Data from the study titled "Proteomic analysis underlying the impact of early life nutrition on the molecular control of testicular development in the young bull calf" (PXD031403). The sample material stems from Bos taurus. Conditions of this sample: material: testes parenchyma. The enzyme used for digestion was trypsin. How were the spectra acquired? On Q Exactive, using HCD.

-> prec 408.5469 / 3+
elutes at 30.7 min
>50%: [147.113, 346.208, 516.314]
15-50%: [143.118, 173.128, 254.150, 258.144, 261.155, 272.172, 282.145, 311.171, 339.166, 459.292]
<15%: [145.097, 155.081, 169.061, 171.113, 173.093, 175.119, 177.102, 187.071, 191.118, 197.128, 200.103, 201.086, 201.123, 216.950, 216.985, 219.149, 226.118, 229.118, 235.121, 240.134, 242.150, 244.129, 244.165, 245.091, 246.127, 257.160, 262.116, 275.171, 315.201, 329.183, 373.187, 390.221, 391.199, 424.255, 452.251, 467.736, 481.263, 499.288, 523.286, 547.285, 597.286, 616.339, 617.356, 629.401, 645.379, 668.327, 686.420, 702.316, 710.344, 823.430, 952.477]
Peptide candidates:
* ATVELYEDRK 98%
Modified residues: none; Molecular formula: C53H86N14O19; Backbone bonds with an ion: 6 of 9; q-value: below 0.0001; From protein: Protein-serine/threonine kinase (PDK3, A6QLG3); Location: 255-264; Species: Bos taurus; Measured neutral mass: 1222.619 Da; Residues whose order the peaks leave open: A1-T2, E7-R9
Ion assignments: 145.097 a2 | 147.113 y1 | 155.081 b2-H2O | 173.093 b2 | 244.165 a3 | 254.150 b3-H2O | 467.736 y7-H2O^2 | 547.285 y4 | 710.344 y5 | 823.430 y6 | 952.477 y7